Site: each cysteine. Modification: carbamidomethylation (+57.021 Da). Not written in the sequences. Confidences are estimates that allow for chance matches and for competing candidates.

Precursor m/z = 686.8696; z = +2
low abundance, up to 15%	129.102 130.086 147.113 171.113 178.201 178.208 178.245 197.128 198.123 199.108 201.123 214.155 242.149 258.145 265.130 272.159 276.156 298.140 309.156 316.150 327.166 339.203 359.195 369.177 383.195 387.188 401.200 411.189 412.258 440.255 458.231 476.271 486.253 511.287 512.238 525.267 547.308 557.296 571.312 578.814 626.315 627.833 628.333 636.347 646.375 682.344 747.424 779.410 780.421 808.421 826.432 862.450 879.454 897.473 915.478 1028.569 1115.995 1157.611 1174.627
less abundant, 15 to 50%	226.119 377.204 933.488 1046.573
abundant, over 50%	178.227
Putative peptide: TPQLADTVAVTEK (confidence 99%)
Modified residues: none
Formula: C59H101N15O22
Mass error: +0.1 ppm
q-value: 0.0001
Measured neutral mass: 1371.725 Da
Residues the ladder does not order: none
Ions assigned: y1 at 147.113, y2 at 276.156, y3 at 377.204, y4 at 476.271, y5 at 547.308, y6 at 646.375, y7 at 747.424, y8 at 862.450, y9 at 933.488, y10 at 1046.573, y11 at 1174.627, y12^2 at 636.347, b2 at 199.108, b3 at 327.166, b4 at 440.255, b5 at 511.287, b6 at 626.315, b8 at 826.432, b9 at 897.473, y1-18 at 129.102, y1-17 at 130.086, y2-18 at 258.145, y3-18 at 359.195, y9-18 at 915.478, y10-18 at 1028.569, y11-17 at 1157.611, y11-18^2 at 578.814, y12-17^2 at 627.833, b3-18 at 309.156, b8-18 at 808.421, b9-18 at 879.454, a2 at 171.113, a4 at 412.258, int PQ-28 at 198.123, int TV at 201.123, int QL-28 at 214.155, int PQ at 226.119, int QL at 242.149, int TVA at 272.159, int DTV-18 at 298.140, int DTV at 316.150, int PQL at 339.203, int ADTV at 387.188, int LADT at 401.200, int PQLAD at 525.267

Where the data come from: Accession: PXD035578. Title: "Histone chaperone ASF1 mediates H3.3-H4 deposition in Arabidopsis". The sample was prepared from Arabidopsis thaliana. The study asks whether the Arabidopsis histone chaperone ASF1 works with the HIRA (H3.3) or CAF-1 (H3.1) deposition pathway. Immunoprecipitation-mass spectrometry of tagged ASF1A and ASF1B from inflorescences identified interacting proteins, alongside genetic, chromatin and transcriptomic analyses of asf1 mutants. Conditions of this sample: strain: Col-0; method: IP-MS, 140 min gradient, Orbitrap. Digestion: trypsin. Precursors were fragmented using HCD.